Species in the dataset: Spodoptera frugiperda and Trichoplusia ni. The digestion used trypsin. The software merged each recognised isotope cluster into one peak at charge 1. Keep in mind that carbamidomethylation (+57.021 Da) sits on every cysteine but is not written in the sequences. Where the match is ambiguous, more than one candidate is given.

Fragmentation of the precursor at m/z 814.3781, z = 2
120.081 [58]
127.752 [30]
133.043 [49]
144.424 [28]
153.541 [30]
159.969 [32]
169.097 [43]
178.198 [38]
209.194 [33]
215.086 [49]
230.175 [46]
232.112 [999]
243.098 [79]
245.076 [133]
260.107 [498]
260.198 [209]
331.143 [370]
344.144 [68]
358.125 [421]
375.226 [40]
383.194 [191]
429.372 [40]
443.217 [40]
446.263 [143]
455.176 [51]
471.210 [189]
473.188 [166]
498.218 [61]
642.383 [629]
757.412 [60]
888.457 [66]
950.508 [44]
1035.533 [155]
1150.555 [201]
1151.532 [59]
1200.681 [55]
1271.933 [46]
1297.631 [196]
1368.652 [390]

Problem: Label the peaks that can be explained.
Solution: [(120.081, "immonium F"), (133.043, "a_1"), (232.112, "a_2"), (260.107, "b_2"), (260.198, "y_2"), (331.143, "b_3"), (375.226, "y_3"), (383.194, "internal-DPVA"), (446.263, "y_4"), (642.383, "y_6"), (757.412, "y_7"), (888.457, "y_8"), (1035.533, "y_9"), (1150.555, "y_10"), (1297.631, "y_11"), (1368.652, "y_12")]

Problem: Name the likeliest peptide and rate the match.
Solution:
1. CVAFDFMDPVADLK - 99%